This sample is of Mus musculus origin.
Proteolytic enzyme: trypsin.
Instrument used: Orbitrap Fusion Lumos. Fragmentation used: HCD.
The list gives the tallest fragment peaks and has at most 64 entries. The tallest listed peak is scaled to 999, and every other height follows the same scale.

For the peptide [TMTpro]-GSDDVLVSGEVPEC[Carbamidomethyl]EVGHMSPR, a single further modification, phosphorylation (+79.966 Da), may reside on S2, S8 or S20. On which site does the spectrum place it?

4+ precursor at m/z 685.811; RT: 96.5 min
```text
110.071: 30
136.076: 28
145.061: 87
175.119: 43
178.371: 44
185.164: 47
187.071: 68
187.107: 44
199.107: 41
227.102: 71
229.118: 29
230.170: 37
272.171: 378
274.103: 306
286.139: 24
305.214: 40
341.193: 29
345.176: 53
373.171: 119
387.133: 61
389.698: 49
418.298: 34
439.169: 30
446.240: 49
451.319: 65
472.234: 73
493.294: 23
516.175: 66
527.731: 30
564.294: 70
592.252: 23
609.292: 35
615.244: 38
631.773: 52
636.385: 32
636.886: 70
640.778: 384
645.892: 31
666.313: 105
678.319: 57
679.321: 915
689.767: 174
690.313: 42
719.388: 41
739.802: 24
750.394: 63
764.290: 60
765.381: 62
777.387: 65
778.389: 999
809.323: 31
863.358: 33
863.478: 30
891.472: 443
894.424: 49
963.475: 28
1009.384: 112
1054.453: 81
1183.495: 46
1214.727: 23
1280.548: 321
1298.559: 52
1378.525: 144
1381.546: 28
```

The modification must be on S20, not on S8, to fit y11++ at 689.767, y6+ at 764.290 and y11+ at 1378.525. The signal assigned to b4+ at 679.321, b5+ at 778.389 and b6+ at 891.472 is compatible with S20 and not with S2. The modified residue is S20: [TMTpro]-GSDDVLVSGEVPEC[Carbamidomethyl]EVGHMS[Phospho]PR.

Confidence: confident
Fragment matches: 110.071 -> immonium H, 145.061 -> internal-SG, 175.119 -> y1+, 187.071 -> internal-GE, 187.107 -> internal-VS, 199.107 -> internal-PE-CO, 227.102 -> internal-PE, 229.118 -> internal-EV, 272.171 -> y2+, 274.103 -> internal-SGE, 286.139 -> internal-GEV, 305.214 -> cleaved tag, 341.193 -> y3-H3PO4+, 373.171 -> internal-VSGE, 387.133 -> internal-PEC[Carbamidomethyl], 439.169 -> y3+, 472.234 -> y4-H3PO4+, 516.175 -> internal-PEC[Carbamidomethyl]E, 527.731 -> y9-H3PO4++, 564.294 -> b3+, 592.252 -> y10-H3PO4++, 609.292 -> y5-H3PO4+, 615.244 -> internal-PEC[Carbamidomethyl]EV, 640.778 -> y11-H3PO4++, 666.313 -> y6-H3PO4+, 679.321 -> b4+, 689.767 -> y11++, 690.313 -> y12-H3PO4++, 750.394 -> a5+, 764.290 -> y6+, 765.381 -> y7-H3PO4+, 778.389 -> b5+, 863.358 -> y7+, 863.478 -> a6+, 891.472 -> b6+, 894.424 -> y8-H3PO4+, 1054.453 -> y9-H3PO4+, 1183.495 -> y10-H3PO4+, 1280.548 -> y11-H3PO4+, 1378.525 -> y11+